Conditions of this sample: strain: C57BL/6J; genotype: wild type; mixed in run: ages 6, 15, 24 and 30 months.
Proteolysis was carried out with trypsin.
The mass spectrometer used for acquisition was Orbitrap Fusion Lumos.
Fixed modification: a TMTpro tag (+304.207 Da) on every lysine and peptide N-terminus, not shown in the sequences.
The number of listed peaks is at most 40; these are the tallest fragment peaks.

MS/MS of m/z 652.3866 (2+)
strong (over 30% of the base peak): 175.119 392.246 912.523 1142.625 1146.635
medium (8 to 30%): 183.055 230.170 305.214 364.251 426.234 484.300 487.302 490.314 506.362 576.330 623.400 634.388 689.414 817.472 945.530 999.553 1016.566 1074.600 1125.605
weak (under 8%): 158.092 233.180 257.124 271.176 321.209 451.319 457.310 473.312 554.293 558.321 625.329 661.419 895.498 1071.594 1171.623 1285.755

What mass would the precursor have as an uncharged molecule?
The value is 1302.759 Da, the product of (m/z − 1.00728) and 2.

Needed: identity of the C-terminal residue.
R, that is, arginine.

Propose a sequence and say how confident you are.
SPSLQQALR (prob. 99%)

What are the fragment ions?
y8+ 912.52 | b1+ 392.25 | y1+ 175.12 | b5+ 817.47 | b4+ 689.41 | b3+ 576.33 | tag ion 305.21 | b6+ 945.53 | a1+ 364.25 | b7+ 1016.57 | internal-PSLQ 426.23 | y4+ 487.30 | y8-NH3+ 895.50 | y2-NH3+ 271.18 | internal-PSLQQ 554.29 | b3-H2O+ 558.32 | internal-PSLQQA 625.33 | internal-QQ 257.12 | y1-NH3+ 158.09 | a4+ 661.42

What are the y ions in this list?
y1, y4 and y8.

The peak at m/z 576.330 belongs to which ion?
The ion b3+ gives the peak at m/z 576.330; it corresponds to the first 3 residues (SPS), charge 1+.

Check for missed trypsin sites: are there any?
It has none.